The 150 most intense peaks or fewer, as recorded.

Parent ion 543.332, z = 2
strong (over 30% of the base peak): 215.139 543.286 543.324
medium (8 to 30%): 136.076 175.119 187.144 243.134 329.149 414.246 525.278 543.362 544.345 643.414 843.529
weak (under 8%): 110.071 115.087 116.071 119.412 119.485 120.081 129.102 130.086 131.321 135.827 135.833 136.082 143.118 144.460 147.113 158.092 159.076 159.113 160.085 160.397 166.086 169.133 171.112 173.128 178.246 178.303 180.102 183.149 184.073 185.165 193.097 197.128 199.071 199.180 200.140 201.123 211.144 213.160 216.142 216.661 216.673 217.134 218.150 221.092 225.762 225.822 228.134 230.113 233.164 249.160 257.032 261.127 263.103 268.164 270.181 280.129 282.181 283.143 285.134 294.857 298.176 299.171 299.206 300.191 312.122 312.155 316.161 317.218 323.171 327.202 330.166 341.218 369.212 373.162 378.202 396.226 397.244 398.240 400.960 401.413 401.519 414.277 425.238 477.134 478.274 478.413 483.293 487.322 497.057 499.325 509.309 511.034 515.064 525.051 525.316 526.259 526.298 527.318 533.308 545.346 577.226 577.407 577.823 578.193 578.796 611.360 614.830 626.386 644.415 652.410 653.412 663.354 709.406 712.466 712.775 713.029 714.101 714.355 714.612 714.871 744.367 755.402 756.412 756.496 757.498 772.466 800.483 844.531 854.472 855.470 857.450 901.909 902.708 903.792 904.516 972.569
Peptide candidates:
* LESLVGGLVAK [99%]
Molecular formula: C49H88N12O15
Bonds covered: 8 of 10
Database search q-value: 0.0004
Precursor neutral mass: 1084.649 Da
Stretches of unproven order: V5-G6, G7-L8
Peak labels: 129.10 [y1-18], 130.09 [y1-17], 147.11 [y1], 200.14 [y2-18], 201.12 [y2-17], 215.14 [a2], 216.14 [a2 isotope], 218.15 [y2], 228.13 [int. GGL], 243.13 [b2], 270.18 [int. LVG], 299.21 [y3-18], 300.19 [y3-17], 312.16 [b3-18], 317.22 [y3], 327.20 [int. LVGG], 330.17 [b3], 341.22 [int. GLVA], 425.24 [b4-18], 478.27 [y10-17^2], 487.32 [y5], 527.32 [y6-17], 626.39 [y7-17], 643.41 [y7], 644.42 [y7 isotope], 756.50 [y8], 757.50 [y8 isotope], 843.53 [y9], 844.53 [y9 isotope], 972.57 [y10]

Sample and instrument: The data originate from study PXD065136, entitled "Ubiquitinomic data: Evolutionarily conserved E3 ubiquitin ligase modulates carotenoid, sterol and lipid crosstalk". Source organism: Phaffia rhodozyma. Recorded for this sample: strain: CBS 6938; material: cells; time: 12 h culture; extract: K-ε-GG ubiquitin remnant peptide enrichment. The proteins had been digested by trypsin. Fragment spectra were generated by HCD and measured on Q Exactive HF-X.